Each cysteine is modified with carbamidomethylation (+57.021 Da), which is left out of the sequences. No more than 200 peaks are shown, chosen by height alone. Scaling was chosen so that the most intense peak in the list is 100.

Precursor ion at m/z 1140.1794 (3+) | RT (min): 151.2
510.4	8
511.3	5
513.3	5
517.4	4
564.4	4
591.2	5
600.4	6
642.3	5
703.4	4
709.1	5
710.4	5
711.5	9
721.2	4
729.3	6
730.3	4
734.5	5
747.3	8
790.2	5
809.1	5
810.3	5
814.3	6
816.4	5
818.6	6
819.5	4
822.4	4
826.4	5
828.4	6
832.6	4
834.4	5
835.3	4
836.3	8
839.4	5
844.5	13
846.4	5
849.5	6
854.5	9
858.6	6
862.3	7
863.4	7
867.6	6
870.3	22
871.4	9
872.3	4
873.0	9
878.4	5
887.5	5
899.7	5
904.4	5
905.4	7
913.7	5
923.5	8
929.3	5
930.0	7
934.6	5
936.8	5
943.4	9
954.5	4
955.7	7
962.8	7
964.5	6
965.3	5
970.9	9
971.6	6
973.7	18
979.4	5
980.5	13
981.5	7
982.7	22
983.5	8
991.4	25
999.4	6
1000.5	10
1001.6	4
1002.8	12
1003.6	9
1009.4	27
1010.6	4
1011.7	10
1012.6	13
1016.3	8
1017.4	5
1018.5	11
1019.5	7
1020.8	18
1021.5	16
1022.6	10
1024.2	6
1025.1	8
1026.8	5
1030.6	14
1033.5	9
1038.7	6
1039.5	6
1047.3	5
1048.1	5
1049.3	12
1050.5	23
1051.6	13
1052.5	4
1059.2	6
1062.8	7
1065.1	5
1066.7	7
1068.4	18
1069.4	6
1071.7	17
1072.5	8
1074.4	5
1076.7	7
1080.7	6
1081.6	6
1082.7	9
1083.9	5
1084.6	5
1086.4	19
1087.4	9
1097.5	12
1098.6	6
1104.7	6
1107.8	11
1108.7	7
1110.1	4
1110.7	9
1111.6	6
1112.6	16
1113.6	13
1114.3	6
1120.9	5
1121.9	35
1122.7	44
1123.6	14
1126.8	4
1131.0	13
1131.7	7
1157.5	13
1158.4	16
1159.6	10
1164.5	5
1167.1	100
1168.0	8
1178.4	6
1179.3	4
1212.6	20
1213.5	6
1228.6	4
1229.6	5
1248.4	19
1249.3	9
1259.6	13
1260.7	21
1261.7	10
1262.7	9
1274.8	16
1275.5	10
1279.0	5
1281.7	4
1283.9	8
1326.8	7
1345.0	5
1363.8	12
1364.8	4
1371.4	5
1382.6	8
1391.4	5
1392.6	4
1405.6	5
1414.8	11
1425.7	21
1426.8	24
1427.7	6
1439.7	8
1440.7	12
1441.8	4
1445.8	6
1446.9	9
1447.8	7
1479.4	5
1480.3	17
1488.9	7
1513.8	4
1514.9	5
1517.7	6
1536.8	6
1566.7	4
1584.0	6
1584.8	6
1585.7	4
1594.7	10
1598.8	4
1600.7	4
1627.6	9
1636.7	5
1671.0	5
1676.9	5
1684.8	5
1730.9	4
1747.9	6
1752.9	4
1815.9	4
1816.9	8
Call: SSWVMTCAYAPSGSYVACGGLDNICSIYSLK via the M+1 peak
Assignment confidence: 0.50
Competing matches: SSWVMTCAYAPSGSYVACGGLDN(deam)ICSIYSLK (prob. 0.35)
Either deamidation, or the instrument picked a heavier isotope.
Protein match: Guanine nucleotide-binding protein subunit beta (CGI_10019080, K1PWZ3)
Residues: 98-128
Protein's organism: Magallana gigas
Neutral mass: 3417.516 Da (M+1 peak)
Assignments under the best match:
ion	m/z
y(4)	510.4
y(6)	710.4
y(7)	870.3
y(8)	983.5
y(9)	1097.5
y(10)	1212.6
y(12)	1382.6
y(13)	1439.7
y(15) 2+	836.3
y(20) 2+	1082.7
y(21) 2+	1131.0
y(23) 2+	1248.4
y(24) 2+	1283.9
y(25) 2+	1363.8
b(5)	591.2
b(8)	923.5
b(9)	1086.4
b(10)	1157.5
b(16)	1747.9
b(19) 2+	1018.5
y(21)-H2O 2+	1121.9
b(9)-H2O	1068.4
b(19)-H2O 2+	1009.4
b(24) 2+ or y(24)-H2O 2+	1274.8
y(7) isotope	871.4
b(9)-H2O isotope	1069.4
b(9) isotope	1087.4
y(9) isotope	1098.6
y(10) isotope	1213.5

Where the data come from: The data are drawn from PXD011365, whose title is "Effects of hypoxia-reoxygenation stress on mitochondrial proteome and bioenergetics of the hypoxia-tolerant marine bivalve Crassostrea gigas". In terms of species, the sample is from Magallana gigas. The sample: material: gill mitochondria; extract: phosphoprotein-enriched mitochondrial proteins. Proteins were subjected to digestion with trypsin. MS2 fragmentation method: CID. Fragment masses are of low resolution, good to about 0.5 m/z.